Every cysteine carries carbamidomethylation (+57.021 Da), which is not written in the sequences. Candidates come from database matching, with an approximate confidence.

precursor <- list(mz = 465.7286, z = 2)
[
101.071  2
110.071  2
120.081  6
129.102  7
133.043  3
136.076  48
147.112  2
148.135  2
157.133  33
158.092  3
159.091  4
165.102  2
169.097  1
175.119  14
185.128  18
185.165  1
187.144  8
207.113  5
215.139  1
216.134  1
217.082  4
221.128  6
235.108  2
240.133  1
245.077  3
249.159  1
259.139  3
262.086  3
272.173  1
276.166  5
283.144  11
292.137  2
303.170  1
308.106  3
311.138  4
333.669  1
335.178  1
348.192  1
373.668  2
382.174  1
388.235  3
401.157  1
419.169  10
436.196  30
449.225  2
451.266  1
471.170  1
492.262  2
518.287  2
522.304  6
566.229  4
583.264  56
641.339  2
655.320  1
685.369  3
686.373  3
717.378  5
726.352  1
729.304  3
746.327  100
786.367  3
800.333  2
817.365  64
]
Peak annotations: 175.119 y1, 276.166 y2, 436.196 y3, 583.264 y4, 292.137 y4^2, 746.327 y5, 373.668 y5^2, 817.365 y6, 185.128 b2, 348.192 b3, 158.092 y1-NH3, 259.139 y2-NH3, 419.169 y3-NH3, 729.304 y5-NH3, 800.333 y6-NH3, 157.133 a2, 207.113 int AY-CO, 235.108 int AY, 262.086 int CT, 283.144 int YF-CO, 308.106 int FC, 311.138 int YF, 382.174 int AYF, 471.170 int YFC, 120.081 imm. F, 133.043 imm. C(cam), 136.076 imm. Y
Best hit: LAYFCTR
Confidence: 0.99
Also possible: -
Calculated mass: 929.4429 Da
Intensity explained: 83%
Cleavages seen: 6 of 6
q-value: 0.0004
Residues whose order the peaks leave open: none

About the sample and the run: For digestion, trypsin was used. Mass spectrometer: Orbitrap Fusion Lumos.